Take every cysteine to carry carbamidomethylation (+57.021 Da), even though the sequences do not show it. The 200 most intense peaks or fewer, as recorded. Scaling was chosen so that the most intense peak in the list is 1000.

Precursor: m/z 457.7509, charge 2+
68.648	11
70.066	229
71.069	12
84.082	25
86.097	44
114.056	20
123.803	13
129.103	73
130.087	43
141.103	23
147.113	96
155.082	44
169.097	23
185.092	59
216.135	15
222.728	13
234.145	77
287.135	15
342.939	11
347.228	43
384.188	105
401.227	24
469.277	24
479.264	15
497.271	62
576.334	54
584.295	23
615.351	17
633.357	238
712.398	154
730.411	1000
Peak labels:
- y1, 147.11
- y2, 234.15
- y3, 347.23
- y5, 576.33
- y6, 633.36
- y7, 730.41
- y8 2+, 401.23
- b1, 114.06
- b2, 185.09
- y1-H2O, 129.10
- y1-NH3, 130.09
- y2-H2O, 216.14
- y6-H2O, 615.35
- y7-H2O, 712.40
- internal-AP-CO, 141.10
- internal-PG, 155.08
- internal-AP, 169.10
- internal-GTQ, 287.14
- internal-PGTQ, 384.19
- internal-PGTQI, 497.27
- P immonium, 70.07
- K-NH3 immonium, 84.08
- L/I immonium, 86.10
- P immonium M+1, 71.07
Peptide: (+42.01)-AAPGTQISK (confidence 99%)
Mods: acetylation on the N-terminus | Molecular formula: C39H67N11O14 | Calculated monoisotopic mass: 913.4869 Da | Precursor mass error: +0.4 ppm | Share of listed intensity explained: 96% | Cleavages seen: 7 of 8 | Protein: 40S ribosomal protein S3 (BJF96_g4548, A0A2J8CNG2) | Protein positions: 2-10 | Species: Verticillium dahliae

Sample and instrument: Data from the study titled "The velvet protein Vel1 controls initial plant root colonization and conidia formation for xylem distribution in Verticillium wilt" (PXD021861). organism=Verticillium dahliae JR2. The digest was prepared with trypsin. Instrument | Q Exactive HF. The peak lists were processed by MaxQuant, which moves fragments of known charge to their 1+ m/z.